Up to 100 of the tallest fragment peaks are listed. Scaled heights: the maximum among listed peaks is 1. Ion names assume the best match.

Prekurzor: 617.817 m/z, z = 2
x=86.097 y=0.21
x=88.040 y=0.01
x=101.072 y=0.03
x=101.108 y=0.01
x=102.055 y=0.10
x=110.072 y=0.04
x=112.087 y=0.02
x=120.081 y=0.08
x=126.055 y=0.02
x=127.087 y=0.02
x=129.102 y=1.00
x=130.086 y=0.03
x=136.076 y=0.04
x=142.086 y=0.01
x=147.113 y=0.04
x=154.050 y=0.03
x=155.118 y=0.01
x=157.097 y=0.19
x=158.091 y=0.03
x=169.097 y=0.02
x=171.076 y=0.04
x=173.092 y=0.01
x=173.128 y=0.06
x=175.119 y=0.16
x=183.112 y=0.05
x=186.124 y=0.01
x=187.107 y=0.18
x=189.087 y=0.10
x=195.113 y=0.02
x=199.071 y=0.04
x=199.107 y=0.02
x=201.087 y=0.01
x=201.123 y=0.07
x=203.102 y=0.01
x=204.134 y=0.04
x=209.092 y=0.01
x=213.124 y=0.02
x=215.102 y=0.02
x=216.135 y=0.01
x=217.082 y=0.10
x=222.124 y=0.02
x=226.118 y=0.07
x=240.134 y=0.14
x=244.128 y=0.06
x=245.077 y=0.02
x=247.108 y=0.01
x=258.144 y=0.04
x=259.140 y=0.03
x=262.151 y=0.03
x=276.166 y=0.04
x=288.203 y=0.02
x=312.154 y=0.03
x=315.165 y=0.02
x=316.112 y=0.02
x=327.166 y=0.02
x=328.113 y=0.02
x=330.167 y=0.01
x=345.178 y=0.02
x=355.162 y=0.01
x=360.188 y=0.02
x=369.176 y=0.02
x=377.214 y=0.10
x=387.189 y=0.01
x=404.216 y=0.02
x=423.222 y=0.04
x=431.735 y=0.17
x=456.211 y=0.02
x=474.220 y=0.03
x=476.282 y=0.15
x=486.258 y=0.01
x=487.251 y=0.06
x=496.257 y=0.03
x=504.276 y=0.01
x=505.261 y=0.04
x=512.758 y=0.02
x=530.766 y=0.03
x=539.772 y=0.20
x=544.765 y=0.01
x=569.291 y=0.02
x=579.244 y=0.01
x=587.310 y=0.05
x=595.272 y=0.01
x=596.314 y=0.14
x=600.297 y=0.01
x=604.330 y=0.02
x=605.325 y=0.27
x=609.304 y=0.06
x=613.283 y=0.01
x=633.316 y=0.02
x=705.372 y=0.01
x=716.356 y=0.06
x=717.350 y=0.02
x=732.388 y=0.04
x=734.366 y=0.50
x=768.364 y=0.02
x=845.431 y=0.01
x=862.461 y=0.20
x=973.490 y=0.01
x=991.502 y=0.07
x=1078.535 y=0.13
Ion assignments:
- imm(L/I), 86.097
- imm(K), 101.108
- imm(E), 102.055
- imm(R-NH3), 112.087
- a1, 129.102
- b1, 157.097
- y1-NH3, 158.091
- int VT-CO, 173.128
- y1, 175.119
- int VT-H2O, 183.112
- int SE-CO, 189.087
- int SE-H2O, 199.071
- int VT, 201.123
- int TT, 203.102
- a2, 216.135
- int SE, 217.082
- b2-H2O, 226.118
- int EK-H2O, 240.134
- b2, 244.128
- int EK, 258.144
- y2-NH3, 259.140
- y2, 276.166
- int EVT-H2O, 312.154
- int EVT, 330.167
- a3, 345.178
- b3-H2O, 355.162
- y3-NH3, 360.188
- int EKE-H2O, 369.176
- y3, 377.214
- int EKE, 387.189
- y7-NH3 2+, 423.222
- y7 2+, 431.735
- int SEKE, 474.220
- y4, 476.282
- int KEEV, 486.258
- y8-H2O 2+, 487.251
- y8 2+, 496.257
- b9 2+, 530.766
- y9 2+, 539.772
- y5-H2O, 587.310
- y5, 605.325
- p-NH3 2+, 609.304
- b5-NH3, 613.283
- y6-H2O, 716.356
- y6, 734.366
- y7-NH3, 845.431
- y7, 862.461
- y8-H2O, 973.490
- y8, 991.502
- y9, 1078.535
Top candidate: [+43.0058]-ISEKEEVTTR (confidence 0.99)
Modified residues: carbamylation on the N-terminus
Monoisotopic mass: 1233.6201 Da
Matched intensity: 78%
Backbone bonds with an ion: 9 of 9
Protein match: Lamin-B2 (LMNB2, Q03252)
Location: 78-87
Species: Homo sapiens
Measured neutral mass: 1233.619 Da

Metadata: Derived from Homo sapiens. The sample: material: lung tissue; clinical group: lung squamous cell carcinoma tumor; method: label-free LC-MS/MS, Q Exactive, basic reversed-phase fractionation; fraction: bRPLC fraction 12. Protein digestion was performed with trypsin. The fragments were produced by HCD.